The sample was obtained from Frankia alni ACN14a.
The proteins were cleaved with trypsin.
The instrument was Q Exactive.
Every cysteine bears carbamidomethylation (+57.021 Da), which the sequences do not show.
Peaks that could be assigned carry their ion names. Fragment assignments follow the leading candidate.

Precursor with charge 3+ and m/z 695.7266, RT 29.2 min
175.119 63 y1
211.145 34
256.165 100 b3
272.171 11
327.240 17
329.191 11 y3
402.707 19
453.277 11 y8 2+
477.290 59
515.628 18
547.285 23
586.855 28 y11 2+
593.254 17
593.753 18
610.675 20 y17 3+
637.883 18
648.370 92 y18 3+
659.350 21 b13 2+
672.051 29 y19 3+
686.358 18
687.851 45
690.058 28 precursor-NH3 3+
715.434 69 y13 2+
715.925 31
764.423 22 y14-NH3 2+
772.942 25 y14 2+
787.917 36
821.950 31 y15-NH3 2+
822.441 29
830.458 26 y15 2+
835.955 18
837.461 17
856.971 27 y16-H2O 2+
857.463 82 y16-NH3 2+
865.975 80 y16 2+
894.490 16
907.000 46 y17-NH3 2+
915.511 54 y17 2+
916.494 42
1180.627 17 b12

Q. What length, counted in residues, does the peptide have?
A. Residues: 20.

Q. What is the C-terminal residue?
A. Arginine, written R.

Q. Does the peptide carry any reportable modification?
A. No modification to report.

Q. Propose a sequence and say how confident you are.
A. AALVADDTRPAVHLVARPGR
How sure: 99%